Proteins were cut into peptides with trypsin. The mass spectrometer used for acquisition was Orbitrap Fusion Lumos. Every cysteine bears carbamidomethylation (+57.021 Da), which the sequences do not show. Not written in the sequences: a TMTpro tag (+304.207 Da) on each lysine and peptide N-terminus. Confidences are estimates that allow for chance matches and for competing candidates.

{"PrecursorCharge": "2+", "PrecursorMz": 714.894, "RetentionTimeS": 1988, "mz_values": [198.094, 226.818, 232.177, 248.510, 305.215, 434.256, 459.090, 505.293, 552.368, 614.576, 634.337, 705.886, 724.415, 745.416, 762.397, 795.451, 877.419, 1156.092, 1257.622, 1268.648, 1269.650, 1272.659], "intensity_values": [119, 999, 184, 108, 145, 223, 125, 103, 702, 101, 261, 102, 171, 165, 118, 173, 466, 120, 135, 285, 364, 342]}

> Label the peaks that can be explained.
552.368 y2; 724.415 y4; 795.451 y5; 434.256 b1; 505.293 b2; 634.337 b3; 762.397 b5; 877.419 b6; 705.886 precursor-18^2; 305.215 intact tag

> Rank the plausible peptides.
EAEAGN[Deamidated]TK
ID confidence: very high
Alternative assignments: -

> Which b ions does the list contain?
b1, b2, b3, b5 and b6.

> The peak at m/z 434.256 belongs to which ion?
For m/z 434.256, the assignment is b1: the first residue (E), charge 1+.